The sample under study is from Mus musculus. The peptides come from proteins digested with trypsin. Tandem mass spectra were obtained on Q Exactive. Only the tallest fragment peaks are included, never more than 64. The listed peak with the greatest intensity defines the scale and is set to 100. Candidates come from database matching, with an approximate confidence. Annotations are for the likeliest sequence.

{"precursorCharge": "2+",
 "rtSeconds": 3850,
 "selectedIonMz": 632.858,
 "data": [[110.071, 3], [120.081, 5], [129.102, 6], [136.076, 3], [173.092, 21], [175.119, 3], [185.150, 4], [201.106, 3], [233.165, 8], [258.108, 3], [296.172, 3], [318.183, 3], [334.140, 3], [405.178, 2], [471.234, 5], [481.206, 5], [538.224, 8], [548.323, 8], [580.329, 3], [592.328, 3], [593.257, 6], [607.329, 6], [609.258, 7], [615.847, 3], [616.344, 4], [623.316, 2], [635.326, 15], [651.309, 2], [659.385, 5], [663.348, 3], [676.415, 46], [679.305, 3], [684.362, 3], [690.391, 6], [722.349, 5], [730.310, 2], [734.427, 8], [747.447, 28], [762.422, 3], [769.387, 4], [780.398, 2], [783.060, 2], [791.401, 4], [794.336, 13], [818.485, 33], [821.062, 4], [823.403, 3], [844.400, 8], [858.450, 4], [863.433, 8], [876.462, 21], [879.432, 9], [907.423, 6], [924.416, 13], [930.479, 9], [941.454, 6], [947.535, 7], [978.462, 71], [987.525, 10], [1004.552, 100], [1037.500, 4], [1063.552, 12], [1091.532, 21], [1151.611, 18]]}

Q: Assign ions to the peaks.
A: 120.081 imm F, 129.102 y1-H2O, 136.076 imm Y, 233.165 a2, 258.108 internal GEA, 318.183 b3, 334.140 internal FGE, 405.178 internal FGEA, 659.385 y5-NH3, 676.415 y5, 747.447 y6, 818.485 y7, 947.535 y8, 987.525 y9-NH3, 1004.552 y9, 1151.611 y10

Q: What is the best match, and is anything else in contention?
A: IFGEAAPYLRK 99%

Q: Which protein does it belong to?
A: Myosin-8 (Myh8, P13542), residues 11 to 21; it is shared, with other genes numbering 1.

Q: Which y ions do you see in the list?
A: y5, y6, y7, y8, y9 and y10.